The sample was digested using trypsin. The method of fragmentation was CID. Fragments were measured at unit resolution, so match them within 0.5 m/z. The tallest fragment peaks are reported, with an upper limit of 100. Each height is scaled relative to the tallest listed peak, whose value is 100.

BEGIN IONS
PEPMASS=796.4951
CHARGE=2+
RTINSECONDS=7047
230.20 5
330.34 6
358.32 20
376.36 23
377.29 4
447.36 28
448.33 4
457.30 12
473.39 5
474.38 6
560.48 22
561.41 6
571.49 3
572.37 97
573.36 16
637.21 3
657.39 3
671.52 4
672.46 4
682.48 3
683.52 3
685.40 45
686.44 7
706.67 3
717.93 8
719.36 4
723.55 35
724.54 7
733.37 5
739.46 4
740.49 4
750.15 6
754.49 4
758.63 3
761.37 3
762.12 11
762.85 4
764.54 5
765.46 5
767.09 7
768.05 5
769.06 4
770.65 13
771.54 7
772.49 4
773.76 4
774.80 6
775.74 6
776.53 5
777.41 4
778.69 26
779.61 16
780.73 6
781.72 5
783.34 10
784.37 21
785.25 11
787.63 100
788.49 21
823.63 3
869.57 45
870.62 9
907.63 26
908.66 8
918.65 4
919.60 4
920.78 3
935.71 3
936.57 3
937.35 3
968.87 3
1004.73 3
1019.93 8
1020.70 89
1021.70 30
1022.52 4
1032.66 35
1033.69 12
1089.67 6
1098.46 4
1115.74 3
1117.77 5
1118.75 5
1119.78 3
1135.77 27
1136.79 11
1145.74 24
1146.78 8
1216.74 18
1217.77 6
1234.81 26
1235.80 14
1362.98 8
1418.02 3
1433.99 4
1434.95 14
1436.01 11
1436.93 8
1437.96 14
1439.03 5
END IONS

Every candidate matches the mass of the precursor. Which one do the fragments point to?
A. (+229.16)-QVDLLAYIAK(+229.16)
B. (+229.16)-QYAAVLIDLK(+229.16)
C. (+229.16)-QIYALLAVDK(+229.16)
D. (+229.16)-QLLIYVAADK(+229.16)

(+229.16)-QVDLLAYIAK(+229.16), choice A.

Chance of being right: 99%
Matched peaks:
330.34 → a1
358.32 → b1
376.36 → y1
377.29 → y1 iso1
447.36 → y2
448.33 → y2 iso1
457.30 → b2
560.48 → y3
561.41 → y3 iso1
572.37 → b3
573.36 → b3 iso1
657.39 → a4
685.40 → b4
686.44 → b4 iso1
723.55 → y4
724.54 → y4 iso1
787.63 → prec-H2O++
869.57 → b6
870.62 → b6 iso1
907.63 → y6
908.66 → y6 iso1
1020.70 → y7
1021.70 → y7 iso1
1032.66 → b7
1033.69 → b7 iso1
1118.75 → y8-NH3
1119.78 → y8-NH3 iso1
1135.77 → y8
1136.79 → y8 iso1
1145.74 → b8
1146.78 → b8 iso1
1216.74 → b9
1234.81 → y9
1235.80 → y9 iso1